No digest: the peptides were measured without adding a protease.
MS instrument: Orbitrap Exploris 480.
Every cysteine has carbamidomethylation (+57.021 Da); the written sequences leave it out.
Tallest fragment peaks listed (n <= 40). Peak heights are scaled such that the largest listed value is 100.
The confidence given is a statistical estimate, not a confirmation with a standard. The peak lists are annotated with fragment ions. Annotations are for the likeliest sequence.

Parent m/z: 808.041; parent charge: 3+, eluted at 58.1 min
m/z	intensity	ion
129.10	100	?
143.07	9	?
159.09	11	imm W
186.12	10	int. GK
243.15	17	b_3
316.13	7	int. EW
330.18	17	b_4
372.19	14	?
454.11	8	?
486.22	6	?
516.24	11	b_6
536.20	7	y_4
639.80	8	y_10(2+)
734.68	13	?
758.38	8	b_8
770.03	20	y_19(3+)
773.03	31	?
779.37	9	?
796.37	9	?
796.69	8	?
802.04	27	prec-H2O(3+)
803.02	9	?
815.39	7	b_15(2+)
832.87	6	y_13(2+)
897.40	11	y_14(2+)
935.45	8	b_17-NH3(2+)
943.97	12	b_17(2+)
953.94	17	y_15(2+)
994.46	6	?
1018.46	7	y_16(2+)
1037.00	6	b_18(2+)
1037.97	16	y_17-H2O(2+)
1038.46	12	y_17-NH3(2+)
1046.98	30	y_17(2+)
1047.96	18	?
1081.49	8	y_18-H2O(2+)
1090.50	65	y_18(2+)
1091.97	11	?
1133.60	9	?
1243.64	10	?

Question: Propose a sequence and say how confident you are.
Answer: GGKSGELEQEEERLSKEWEDS - confident